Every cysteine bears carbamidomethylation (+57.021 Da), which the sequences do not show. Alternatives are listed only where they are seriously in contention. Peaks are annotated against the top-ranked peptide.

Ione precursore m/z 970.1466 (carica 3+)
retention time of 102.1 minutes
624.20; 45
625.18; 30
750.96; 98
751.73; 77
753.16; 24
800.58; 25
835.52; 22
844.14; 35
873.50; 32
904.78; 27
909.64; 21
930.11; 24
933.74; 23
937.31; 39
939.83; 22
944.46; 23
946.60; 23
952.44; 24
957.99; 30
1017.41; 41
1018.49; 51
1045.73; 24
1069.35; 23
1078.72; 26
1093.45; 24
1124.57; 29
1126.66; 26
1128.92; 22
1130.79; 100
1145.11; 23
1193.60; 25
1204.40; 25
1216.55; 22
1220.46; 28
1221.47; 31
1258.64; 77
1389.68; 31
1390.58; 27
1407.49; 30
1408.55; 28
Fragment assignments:
624.20,y5
753.16,y6
1124.57,y9
1078.72,b20^2
1193.60,b22^2
1220.46,y10-18
952.44,b10-18
Candidate peptides:
  LLAQTLTDGGVMDELINEELETFNSR - uncertain, 40%
  ILAQTLTDGGVMDELINEELETFNSR - outside chance, 20%

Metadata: Peptides were produced with trypsin as the protease. Dissociation method: CID. Expect fragment mass errors of up to 0.5 m/z.